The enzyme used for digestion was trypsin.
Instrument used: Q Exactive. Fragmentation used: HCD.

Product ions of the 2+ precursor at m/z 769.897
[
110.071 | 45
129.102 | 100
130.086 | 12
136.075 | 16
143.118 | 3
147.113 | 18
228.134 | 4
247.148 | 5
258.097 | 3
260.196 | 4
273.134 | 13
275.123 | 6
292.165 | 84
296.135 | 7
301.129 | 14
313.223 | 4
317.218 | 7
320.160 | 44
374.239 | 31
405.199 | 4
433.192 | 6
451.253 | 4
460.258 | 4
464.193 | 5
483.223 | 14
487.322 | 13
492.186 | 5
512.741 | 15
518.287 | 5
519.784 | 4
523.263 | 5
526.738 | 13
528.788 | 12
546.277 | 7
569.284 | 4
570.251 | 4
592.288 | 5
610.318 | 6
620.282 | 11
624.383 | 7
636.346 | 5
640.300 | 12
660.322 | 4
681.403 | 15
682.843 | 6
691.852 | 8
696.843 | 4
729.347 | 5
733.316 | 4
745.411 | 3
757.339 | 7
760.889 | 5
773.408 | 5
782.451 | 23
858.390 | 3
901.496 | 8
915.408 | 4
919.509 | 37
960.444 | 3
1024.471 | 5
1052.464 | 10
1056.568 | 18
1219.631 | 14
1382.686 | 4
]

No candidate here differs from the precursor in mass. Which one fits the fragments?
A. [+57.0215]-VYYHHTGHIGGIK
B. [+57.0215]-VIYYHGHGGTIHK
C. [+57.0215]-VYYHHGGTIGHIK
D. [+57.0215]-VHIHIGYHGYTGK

Result: A, [+57.0215]-VYYHHTGHIGGIK. b and y ions matched: 26 for A, 4 for B, 17 for C and 4 for D.

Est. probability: 90%
Peak identities: imm. H 110.071; a1 129.102; y1-NH3 130.086; imm. Y 136.075; y1 147.113; internal IGG 228.134; y2 260.196; internal YH-CO 273.134; internal HH 275.123; a2 292.165; internal HTG 296.135; internal YH 301.129; y3 317.218; b2 320.160; y4 374.239; internal HHTG 433.192; y9-H2O(2+) 451.253; y9(2+) 460.258; internal YYH 464.193; b3 483.223; y5 487.322; y10-H2O(2+) 519.784; b8(2+) 526.738; y10(2+) 528.788; a4 592.288; y11(2+) 610.318; b4 620.282; y6 624.383; b11(2+) 640.300; y7 681.403; y12-H2O(2+) 682.843; y12(2+) 691.852; b12(2+) 696.843; a5 729.347; b5 757.339; parent-H2O(2+) 760.889; y8 782.451; b6 858.390; y9-H2O 901.496; b7 915.408; y9 919.509; a8 1024.471; b8 1052.464; y10 1056.568; y11 1219.631; y12 1382.686